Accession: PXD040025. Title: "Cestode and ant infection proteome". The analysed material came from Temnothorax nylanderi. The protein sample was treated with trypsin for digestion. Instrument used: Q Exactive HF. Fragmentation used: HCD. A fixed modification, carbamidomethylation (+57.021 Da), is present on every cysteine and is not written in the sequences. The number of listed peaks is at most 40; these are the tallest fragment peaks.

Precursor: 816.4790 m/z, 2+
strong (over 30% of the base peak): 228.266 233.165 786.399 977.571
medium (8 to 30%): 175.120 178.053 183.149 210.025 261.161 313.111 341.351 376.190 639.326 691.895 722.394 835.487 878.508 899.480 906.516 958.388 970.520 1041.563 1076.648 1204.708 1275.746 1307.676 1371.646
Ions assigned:
175.120	y1
878.508	y8
977.571	y9
1076.648	y10
1204.708	y11
1275.746	y12
691.895	b13-H2O++
Peptide: KDIAQVVTTLFALGR
ID confidence: 0.90
Modifications: none
Chemical formula: C74H126N20O21
Precursor error: +1.7 ppm
Cleavages seen: 6 of 14
Precursor neutral mass: 1630.943 Da
Order not fixed by the main ion series: K1-I3, T8-G14